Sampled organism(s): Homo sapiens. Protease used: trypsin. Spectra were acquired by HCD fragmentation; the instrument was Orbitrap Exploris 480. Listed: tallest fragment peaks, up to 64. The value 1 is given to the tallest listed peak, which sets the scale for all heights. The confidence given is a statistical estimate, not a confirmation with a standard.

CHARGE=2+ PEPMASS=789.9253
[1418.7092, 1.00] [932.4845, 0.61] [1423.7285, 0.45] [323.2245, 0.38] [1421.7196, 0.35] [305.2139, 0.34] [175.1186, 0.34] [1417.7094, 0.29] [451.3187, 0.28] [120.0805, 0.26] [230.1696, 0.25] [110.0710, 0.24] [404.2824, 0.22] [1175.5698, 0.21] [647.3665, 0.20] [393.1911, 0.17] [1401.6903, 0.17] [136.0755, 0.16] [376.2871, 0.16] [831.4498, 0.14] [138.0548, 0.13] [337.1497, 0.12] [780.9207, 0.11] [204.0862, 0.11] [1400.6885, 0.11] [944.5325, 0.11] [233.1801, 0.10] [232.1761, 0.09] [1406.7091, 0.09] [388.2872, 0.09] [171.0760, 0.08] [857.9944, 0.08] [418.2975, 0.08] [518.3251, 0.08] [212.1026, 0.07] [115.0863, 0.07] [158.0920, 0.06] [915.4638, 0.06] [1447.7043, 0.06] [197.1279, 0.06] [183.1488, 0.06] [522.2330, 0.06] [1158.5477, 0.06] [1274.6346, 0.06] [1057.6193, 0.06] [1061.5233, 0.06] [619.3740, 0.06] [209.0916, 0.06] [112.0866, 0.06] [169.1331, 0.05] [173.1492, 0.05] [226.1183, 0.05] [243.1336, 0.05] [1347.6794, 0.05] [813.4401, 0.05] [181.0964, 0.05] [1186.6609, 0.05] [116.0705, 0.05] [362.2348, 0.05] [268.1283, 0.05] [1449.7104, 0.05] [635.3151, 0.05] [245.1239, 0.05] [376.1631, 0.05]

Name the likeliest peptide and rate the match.
[TMTpro]-VNEPSILEMSR, probability 99%

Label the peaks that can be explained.
112.0866 [immonium R-17] | 158.0920 [y1-17] | 175.1186 [y1] | 245.1239 [y2-17] | 305.2139 [intact tag] | 376.1631 [y3-17] | 376.2871 [a1] | 393.1911 [y3] | 404.2824 [b1] | 518.3251 [b2] | 522.2330 [y4] | 619.3740 [a3] | 635.3151 [y5] | 647.3665 [b3] | 780.9207 [precursor-18^2+] | 813.4401 [b5-18] | 831.4498 [b5] | 915.4638 [y8-17] | 932.4845 [y8] | 944.5325 [b6] | 1057.6193 [b7] | 1061.5233 [y9] | 1158.5477 [y10-17] | 1175.5698 [y10] | 1186.6609 [b8]

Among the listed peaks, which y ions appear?
y1, y3, y4, y5, y8, y9 and y10.